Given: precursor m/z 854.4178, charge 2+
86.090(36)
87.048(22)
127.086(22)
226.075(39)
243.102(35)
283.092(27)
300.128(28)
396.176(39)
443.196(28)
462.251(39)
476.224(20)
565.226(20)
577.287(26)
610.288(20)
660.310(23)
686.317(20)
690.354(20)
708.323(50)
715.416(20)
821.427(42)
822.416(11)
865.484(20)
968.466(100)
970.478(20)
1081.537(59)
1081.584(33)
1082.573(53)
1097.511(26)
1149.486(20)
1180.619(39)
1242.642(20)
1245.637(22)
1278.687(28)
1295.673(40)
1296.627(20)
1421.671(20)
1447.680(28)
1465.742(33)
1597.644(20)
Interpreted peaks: [(243.102, "b2+"), (300.128, "b3+"), (476.224, "y8-NH3++"), (577.287, "y5+"), (610.288, "b6-NH3+"), (708.323, "y6+"), (821.427, "y7+"), (968.466, "y8+"), (1081.584, "y9+"), (1180.619, "y10+"), (1295.673, "y11+"), (1465.742, "y13+")]
ID: NQGLDVLFIMDSVTR
P(correct): 0.99
Close rivals: none
Theoretical neutral mass: 1706.8662 Da
Mass error: -26.4 ppm
Protein match: Flagellum-specific ATP synthase (fliI, O07025)
Position in protein: 243-257
Organism: Helicobacter pylori
Observed mass: 1706.821 Da

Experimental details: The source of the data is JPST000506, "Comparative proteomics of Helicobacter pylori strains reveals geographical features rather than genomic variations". Experimental condition: organism: Helicobacter pylori. For digestion, trypsin was used.